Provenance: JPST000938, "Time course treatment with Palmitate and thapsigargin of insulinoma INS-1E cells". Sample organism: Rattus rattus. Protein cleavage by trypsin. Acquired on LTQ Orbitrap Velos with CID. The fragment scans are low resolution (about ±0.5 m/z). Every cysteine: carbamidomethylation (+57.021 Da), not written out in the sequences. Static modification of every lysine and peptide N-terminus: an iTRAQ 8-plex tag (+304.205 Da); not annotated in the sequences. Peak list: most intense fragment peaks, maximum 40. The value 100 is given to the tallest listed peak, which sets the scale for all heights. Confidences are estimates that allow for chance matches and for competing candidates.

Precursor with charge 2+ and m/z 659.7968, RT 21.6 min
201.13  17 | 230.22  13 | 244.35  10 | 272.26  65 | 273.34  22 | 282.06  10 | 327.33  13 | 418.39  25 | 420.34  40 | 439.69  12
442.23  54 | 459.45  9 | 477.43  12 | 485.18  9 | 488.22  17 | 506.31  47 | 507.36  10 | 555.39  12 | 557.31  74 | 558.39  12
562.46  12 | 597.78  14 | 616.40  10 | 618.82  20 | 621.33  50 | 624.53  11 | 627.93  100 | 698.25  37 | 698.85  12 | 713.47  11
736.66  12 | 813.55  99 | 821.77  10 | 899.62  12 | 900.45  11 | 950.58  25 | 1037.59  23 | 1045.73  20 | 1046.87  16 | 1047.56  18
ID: DYDDM(ox)SPR
Match confidence: 99%
Calculated monoisotopic mass: 1317.5814 Da
Error: -1.8 ppm
Share of listed intensity explained: 38%
Backbone bonds with an ion: 4 of 7
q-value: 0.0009
Observed mass: 1317.579 Da
Peaks accounted for: 272.26: y2, 420.34: b1, 506.31: y4, 507.36: y4 M+1, 555.39: a2, 621.33: y5, 698.25: b3, 813.55: b4, 1047.56: b6